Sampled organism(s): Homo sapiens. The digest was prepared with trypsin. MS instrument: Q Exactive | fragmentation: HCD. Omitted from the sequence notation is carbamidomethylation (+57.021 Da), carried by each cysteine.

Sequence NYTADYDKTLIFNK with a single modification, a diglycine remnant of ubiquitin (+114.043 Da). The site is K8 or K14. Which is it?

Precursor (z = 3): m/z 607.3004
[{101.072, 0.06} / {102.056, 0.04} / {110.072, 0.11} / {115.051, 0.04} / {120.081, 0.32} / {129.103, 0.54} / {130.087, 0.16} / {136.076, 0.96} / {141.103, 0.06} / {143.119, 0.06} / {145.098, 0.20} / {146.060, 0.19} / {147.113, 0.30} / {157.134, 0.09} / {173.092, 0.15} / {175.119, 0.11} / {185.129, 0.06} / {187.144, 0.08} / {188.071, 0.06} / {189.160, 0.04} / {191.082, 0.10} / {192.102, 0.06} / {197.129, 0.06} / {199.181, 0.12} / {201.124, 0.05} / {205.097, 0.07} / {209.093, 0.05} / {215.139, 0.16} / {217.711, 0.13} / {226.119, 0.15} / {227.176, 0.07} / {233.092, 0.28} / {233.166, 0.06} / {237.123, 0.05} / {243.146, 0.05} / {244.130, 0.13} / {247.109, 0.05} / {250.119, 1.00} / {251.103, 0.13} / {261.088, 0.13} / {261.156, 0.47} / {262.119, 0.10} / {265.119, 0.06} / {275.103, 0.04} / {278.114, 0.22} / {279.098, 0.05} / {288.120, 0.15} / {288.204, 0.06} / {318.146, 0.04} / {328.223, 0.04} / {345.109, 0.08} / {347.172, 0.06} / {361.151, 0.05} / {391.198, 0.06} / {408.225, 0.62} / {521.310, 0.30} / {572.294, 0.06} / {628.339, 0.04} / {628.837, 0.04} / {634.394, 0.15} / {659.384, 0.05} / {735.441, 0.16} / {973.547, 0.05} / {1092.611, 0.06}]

Assigned site K8: NYTADYDK[GG]TLIFNK. On the basis of y1 at 147.113, y3 at 408.225 and y4 at 521.310, the site that fits is K8, not K14.

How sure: very high
Identified fragments: immonium F (120.081), y1-H2O (129.103), y1-NH3 (130.087), immonium Y (136.076), int(TA-CO) (145.098), y1 (147.113), int(TA) (173.092), int(TL-CO) (187.144), int(TL-H2O) (197.129), int(LI-CO) (199.181), int(TL) (215.139), int(LI) (227.176), int(YT-CO) (237.123), y2-H2O (243.146), y2-NH3 (244.130), int(YT-H2O) (247.109), a2 (250.119), int(DY-CO) (251.103), b2-NH3 (261.088), y2 (261.156), int(FN) (262.119), int(YT) (265.119), b2 (278.114), int(DY) (279.098), int(TAD) (288.120), int(TLI) (328.223), b3-H2O (361.151), y3-NH3 (391.198), y3 (408.225), y4 (521.310), y9^2+ (628.339), y9^2+ iso1 (628.837), y5 (634.394), y6 (735.441), y8 (1092.611)